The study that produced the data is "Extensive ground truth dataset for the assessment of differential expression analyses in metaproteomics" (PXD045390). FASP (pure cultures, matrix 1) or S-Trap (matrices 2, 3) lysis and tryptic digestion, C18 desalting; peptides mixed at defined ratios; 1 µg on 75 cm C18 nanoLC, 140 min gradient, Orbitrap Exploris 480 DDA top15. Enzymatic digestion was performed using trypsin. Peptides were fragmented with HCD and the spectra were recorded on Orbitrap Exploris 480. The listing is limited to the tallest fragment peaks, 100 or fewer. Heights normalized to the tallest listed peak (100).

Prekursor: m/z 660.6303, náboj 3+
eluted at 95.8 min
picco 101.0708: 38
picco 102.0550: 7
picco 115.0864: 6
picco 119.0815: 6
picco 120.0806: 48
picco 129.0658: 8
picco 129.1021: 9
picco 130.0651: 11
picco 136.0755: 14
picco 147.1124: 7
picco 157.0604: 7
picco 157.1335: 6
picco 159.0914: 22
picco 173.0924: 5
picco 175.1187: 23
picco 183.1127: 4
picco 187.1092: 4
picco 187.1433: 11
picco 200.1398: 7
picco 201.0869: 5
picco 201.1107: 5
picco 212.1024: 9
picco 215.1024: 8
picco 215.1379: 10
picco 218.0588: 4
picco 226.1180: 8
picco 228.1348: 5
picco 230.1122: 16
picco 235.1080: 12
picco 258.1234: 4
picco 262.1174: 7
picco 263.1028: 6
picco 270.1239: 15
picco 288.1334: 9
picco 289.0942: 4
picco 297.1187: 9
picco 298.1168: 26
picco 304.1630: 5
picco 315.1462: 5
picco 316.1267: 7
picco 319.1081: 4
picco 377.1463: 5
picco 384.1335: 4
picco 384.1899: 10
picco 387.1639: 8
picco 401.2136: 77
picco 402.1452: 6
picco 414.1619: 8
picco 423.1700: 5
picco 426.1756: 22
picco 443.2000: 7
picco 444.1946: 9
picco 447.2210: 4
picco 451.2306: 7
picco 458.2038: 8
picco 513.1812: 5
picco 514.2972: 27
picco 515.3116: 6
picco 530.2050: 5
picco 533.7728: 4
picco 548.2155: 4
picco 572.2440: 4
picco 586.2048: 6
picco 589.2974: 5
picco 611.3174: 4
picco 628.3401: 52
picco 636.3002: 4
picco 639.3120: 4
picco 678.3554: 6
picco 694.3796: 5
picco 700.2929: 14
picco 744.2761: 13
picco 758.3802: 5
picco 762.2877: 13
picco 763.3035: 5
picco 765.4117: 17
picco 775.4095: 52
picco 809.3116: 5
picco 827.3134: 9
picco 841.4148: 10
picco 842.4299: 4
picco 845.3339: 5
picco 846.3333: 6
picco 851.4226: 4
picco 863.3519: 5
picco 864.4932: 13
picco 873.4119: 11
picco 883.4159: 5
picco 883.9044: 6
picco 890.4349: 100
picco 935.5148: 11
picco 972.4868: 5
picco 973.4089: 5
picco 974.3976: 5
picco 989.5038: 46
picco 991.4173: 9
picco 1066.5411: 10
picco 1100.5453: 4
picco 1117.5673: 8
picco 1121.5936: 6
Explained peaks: 175.12 (y1 +R), 304.16 (y2 +E), 401.21 (y3 +P), 201.11 (y3++), 514.30 (y4 +L), 628.34 (y5 +N), 775.41 (y6 +F), 890.43 (y7 +D), 989.50 (y8 +V), 1117.57 (y9 +Q), 316.13 (b2 +EW), 762.29 (b6), 384.19 (y3-NH3), 611.32 (y5-NH3), 758.38 (y6-NH3), 873.41 (y7-NH3), 972.49 (y8-NH3), 1100.55 (y9-NH3), 298.12 (b2-H2O), 426.18 (b3-H2O), 586.20 (b4-H2O), 744.28 (b6-H2O), 102.06 (a1), 288.13 (a2), 187.11 (VD-CO internal), 200.14 (QV-CO internal), 212.10 (TQ-H2O internal), 215.10 (VD internal), 218.06 (C(cam)G internal), 228.13 (QV internal), 230.11 (TQ internal), 235.11 (DF-CO internal), 262.12 (FN internal), 263.10 (DF internal), 289.09 (QC(cam) internal), 315.15 (WQ internal), 319.11 (C(cam)GT internal), 377.15 (DFN internal), 101.07 (imm. Q), 120.08 (imm. F), 159.09 (imm. W)
Ranking:
#1 EWQC(cam)GTTQVDFNLPER	probable
Modifications: carbamidomethylation on C4; Chemical formula: C85H126N24O29S; Theoretical neutral mass: 1978.8843 Da; Precursor mass error: -7.7 ppm; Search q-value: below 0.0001; Residues the ladder does not order: E1-W2, Q3-T6